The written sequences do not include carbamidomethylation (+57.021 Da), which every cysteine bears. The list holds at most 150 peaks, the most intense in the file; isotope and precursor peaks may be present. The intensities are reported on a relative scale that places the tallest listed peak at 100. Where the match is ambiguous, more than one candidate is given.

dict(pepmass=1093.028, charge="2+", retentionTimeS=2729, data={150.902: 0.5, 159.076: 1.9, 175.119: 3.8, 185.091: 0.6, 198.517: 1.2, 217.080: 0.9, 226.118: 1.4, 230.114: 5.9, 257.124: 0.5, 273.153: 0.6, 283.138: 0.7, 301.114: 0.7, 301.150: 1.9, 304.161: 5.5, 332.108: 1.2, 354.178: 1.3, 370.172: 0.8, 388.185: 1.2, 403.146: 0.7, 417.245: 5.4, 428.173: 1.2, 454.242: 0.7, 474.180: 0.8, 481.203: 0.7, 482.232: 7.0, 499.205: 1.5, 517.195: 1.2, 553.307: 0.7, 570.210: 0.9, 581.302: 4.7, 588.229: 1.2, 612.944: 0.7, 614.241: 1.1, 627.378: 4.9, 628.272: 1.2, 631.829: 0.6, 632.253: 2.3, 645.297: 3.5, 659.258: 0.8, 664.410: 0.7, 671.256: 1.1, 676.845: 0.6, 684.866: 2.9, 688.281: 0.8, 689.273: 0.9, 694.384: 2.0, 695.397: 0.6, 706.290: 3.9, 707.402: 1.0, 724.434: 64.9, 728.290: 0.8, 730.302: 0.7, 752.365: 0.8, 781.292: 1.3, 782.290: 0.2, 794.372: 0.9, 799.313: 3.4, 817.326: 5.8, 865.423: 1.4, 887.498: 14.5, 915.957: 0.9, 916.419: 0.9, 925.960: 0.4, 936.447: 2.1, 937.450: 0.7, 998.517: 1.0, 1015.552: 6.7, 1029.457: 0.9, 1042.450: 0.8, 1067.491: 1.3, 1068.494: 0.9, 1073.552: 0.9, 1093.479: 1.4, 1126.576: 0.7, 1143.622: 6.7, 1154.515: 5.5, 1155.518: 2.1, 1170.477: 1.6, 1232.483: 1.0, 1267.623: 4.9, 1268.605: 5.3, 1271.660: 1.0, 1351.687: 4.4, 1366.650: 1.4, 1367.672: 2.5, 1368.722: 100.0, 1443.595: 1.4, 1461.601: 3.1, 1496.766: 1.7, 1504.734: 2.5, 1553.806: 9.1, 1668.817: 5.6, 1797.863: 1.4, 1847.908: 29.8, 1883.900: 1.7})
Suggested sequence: SAAASEDGQPQQQYPPLIER
Posterior probability: 99%
Molecular formula: C93H145N27O34; Theoretical neutral mass: 2184.0447 Da; Bond coverage: 17 of 19; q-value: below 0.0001; Precursor neutral mass: 2184.041 Da; Order taken from the database: S1-A2, P16-L17
Fragment assignments: 175.119 = y1 | 304.161 = y2 | 417.245 = y3 | 627.378 = y5 | 724.434 = y6 | 887.498 = y7 | 1015.552 = y8 | 1143.622 = y9 | 1271.660 = y10 | 1368.722 = y11 | 684.866 = y11²⁺ | 1496.766 = y12 | 1553.806 = y13 | 1668.817 = y14 | 1797.863 = y15 | 159.076 = b2 | 230.114 = b3 | 301.150 = b4 | 388.185 = b5 | 632.253 = b7 | 689.273 = b8 | 817.326 = b9 | 1042.450 = b11 | 1461.601 = b14 | 707.402 = y6-NH3 | 998.517 = y8-NH3 | 1126.576 = y9-NH3 | 1351.687 = y11-NH3 | 283.138 = b4-H2O | 370.172 = b5-H2O | 499.205 = b6-H2O | 614.241 = b7-H2O | 671.256 = b8-H2O | 799.313 = b9-H2O | 1443.595 = b14-H2O | 273.153 = a4 | 217.080 = internal-SE | 226.118 = internal-QP | 257.124 = internal-QQ | 301.114 = internal-DGQ | 332.108 = internal-SED | 354.178 = internal-QPQ | 403.146 = internal-ASED | 482.232 = internal-QPQQ | 645.297 = internal-PQQQY

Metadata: Sample origin: Sordaria macrospora. Cleavage enzyme: trypsin.